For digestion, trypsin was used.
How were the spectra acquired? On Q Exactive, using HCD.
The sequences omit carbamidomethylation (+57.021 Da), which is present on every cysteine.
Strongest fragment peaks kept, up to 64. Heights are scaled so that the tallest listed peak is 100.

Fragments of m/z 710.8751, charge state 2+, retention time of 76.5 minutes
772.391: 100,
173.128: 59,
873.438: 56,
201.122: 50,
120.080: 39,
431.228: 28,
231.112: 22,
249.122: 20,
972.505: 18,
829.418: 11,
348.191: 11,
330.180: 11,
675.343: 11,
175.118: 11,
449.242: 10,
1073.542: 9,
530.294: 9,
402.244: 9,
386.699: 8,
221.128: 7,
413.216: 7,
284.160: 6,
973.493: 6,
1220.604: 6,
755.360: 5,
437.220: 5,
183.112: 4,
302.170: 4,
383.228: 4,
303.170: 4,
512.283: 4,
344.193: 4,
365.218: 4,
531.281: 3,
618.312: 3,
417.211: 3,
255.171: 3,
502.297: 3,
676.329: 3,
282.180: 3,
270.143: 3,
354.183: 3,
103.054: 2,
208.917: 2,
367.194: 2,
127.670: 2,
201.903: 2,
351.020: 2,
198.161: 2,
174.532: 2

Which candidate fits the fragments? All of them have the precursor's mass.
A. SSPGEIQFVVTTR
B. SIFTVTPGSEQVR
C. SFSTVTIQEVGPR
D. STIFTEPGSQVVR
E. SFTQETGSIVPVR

Chosen: B (SIFTVTPGSEQVR). Matched b and y ion counts: 1 for A, 15 for B, 1 for C, 4 for D and 1 for E.

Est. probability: 99%
Labelled peaks: Imm-F (120.080) | a2 (173.128) | y1 (175.118) | b2-H2O (183.112) | b2 (201.122) | internal-FT-CO (221.128) | internal-FT-H2O (231.112) | internal-FT (249.122) | internal-TVT-H2O (284.160) | internal-TVT (302.170) | b3-H2O (330.180) | b3 (348.191) | y7²⁺ (386.699) | y3 (402.244) | b4-H2O (431.228) | y8²⁺ (437.220) | b4 (449.242) | b5-H2O (530.294) | y4 (531.281) | y5 (618.312) | y6 (675.343) | y7-NH3 (755.360) | y7 (772.391) | y8 (873.438) | y9 (972.505) | y10 (1073.542) | y11 (1220.604)